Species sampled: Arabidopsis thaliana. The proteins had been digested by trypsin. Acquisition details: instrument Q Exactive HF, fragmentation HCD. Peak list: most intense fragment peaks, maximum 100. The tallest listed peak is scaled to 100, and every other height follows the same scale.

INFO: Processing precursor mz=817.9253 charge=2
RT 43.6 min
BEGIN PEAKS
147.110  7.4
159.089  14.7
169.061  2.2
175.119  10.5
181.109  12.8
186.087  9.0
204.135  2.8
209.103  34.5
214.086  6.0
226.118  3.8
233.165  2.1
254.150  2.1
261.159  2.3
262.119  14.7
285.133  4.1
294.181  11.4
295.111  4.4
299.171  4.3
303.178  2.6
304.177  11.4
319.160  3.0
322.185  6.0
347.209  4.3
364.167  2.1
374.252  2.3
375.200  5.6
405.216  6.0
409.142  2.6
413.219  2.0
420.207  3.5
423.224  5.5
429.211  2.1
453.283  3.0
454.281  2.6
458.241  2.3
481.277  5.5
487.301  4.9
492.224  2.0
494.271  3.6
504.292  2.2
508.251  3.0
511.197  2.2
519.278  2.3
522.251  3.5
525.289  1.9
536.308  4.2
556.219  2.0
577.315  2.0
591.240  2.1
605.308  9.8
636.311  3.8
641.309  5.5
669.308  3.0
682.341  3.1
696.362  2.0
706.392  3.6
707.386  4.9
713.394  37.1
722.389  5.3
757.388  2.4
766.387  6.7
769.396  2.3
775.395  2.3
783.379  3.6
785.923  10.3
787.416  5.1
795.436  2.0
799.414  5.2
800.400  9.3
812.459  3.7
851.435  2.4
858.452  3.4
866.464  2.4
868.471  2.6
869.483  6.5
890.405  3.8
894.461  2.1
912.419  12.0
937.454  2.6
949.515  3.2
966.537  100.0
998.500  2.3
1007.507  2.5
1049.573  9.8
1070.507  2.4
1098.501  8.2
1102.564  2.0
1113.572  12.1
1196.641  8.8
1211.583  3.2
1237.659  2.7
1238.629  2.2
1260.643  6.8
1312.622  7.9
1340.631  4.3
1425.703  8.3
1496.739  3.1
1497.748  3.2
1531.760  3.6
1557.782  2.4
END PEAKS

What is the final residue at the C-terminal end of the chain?
Arginine, symbol R.

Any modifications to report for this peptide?
Yes, the peptide carries oxidation on M6.

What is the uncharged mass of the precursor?
With 1.00728 as the proton mass, (m/z − 1.00728) × 2 = 1633.836 Da.

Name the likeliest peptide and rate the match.
GGFLFM[+15.9949]PGVPEAIQR, 99%

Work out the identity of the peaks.
175.119 y(1) | 254.150 internal PGV | 262.119 b(3) | 303.178 y(2) | 347.209 a(4) | 375.200 b(4) | 487.301 y(4) | 605.308 b(6)-CH4SO | 641.309 a(6) | 669.308 b(6) | 696.362 y(6)-NH3 | 713.394 y(6) | 785.923 parent-CH4SO^2 | 795.436 y(7)-NH3 | 812.459 y(7) | 858.452 b(9)-CH4SO | 869.483 y(8) | 949.515 y(9)-NH3 | 966.537 y(9) | 1049.573 y(10)-CH4SO | 1113.572 y(10) | 1196.641 y(11)-CH4SO | 1260.643 y(11)

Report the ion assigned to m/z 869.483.
At m/z 869.483: y(8), corresponding to the last 8 residues (GVPEAIQR), charge 1+.

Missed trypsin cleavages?
None.

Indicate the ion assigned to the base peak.
Ion: y(9). m/z: 966.537. Corresponds to the last 9 residues (PGVPEAIQR), charge 1+.

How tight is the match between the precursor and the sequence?
Theoretical m/z = 817.9216, thus error = +4.5 ppm.